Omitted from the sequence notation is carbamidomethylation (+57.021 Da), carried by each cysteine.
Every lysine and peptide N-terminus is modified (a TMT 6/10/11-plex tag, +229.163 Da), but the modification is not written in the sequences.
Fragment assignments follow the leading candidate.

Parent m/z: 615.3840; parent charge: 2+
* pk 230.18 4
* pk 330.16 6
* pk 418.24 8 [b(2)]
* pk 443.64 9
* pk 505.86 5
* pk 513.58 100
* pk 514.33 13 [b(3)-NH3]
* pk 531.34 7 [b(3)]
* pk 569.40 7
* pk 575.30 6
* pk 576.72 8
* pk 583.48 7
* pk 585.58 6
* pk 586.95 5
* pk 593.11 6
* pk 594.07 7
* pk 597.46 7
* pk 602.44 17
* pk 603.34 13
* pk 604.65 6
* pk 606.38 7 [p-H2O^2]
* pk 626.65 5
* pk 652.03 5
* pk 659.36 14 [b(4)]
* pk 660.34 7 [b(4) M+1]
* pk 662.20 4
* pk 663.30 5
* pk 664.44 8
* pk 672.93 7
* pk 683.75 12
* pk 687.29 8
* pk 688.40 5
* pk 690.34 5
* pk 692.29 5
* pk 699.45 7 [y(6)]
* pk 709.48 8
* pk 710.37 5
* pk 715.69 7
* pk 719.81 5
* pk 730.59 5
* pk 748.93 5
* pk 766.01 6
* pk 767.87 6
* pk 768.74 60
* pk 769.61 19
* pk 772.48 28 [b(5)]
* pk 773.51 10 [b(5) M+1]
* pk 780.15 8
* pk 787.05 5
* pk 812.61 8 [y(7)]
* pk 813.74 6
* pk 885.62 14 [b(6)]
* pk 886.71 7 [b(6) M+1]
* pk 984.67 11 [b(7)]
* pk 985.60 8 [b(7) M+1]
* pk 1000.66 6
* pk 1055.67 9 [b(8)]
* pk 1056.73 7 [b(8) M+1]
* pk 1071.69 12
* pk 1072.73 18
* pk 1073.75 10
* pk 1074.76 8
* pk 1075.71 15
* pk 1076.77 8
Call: GMIQLIVAR - very strong
Modified residues: only the fixed ones
Molecular formula: C52[13C]4H101N14[15N]O13S
Intensity explained: 24%
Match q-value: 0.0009
Protein: Partitioning defective 3 homolog (PARD3, Q8TEW0)
Residues: 674-682
Taxon: Homo sapiens
Stretches of unproven order: G1-M2

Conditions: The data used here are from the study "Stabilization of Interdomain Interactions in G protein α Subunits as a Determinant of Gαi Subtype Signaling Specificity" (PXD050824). The biological source of the sample is Homo sapiens. Digestion protease: trypsin. Acquisition: CID on Orbitrap Fusion. Fragment m/z values are accurate only to about 0.5.